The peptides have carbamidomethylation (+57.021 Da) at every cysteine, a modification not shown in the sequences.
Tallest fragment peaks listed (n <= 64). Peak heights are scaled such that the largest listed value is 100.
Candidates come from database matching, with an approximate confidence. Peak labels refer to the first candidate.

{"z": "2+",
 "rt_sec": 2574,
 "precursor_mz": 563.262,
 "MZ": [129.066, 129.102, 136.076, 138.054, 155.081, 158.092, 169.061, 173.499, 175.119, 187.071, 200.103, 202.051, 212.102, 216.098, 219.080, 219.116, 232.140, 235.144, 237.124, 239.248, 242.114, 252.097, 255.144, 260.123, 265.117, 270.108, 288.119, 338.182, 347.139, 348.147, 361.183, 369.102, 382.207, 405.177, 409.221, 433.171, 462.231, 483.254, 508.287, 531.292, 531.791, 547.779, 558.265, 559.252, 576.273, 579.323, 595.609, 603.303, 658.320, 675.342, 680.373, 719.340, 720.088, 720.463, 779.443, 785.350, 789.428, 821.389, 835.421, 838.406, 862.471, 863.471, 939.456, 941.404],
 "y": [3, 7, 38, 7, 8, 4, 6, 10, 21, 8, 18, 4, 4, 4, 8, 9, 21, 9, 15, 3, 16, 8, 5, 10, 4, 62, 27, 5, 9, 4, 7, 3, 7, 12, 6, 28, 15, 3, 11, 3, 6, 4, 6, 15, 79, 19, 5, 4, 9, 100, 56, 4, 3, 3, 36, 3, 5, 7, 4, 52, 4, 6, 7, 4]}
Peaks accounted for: 136.076 = Imm-Y, 158.092 = y1-NH3, 169.061 = b2-H2O, 175.119 = y1, 187.071 = b2, 216.098 = NT internal, 232.140 = y2, 237.124 = TY-CO internal, 260.123 = a3, 265.117 = TY internal, 270.108 = b3-H2O, 288.119 = b3, 361.183 = y3, 433.171 = b4-H2O, 462.231 = y4, 558.265 = y5-H2O, 559.252 = y5-NH3, 576.273 = y5, 658.320 = y6-NH3, 675.342 = y6, 838.406 = y7, 939.456 = y8
Possible identities:
1. [Formyl]-SATYVNTEGR (90%)
Chemical formula: C46H72N14O19
Explained intensity: 60%
Bonds covered: 8 of 9
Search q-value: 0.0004
From protein: NADH-ubiquinone oxidoreductase 75 kDa subunit, mitochondrial (Ndufs1, Q91VD9)
Position in protein: 593-602
Measured neutral mass: 1124.509 Da
Residues whose order the peaks leave open: S1-A2

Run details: Species: Mus musculus. Ribosome-enriched fractions briefly run into 1D SDS gel, reduced (DTT), alkylated (iodoacetamide), in-gel trypsin digested; nano-LC on 500 mm x 75 µm C18 column (Ultimate 3000) with Orbitrap Fusion, DDA and DIA acquisition. The protein sample was treated with trypsin for digestion. Acquisition instrument: Orbitrap Fusion.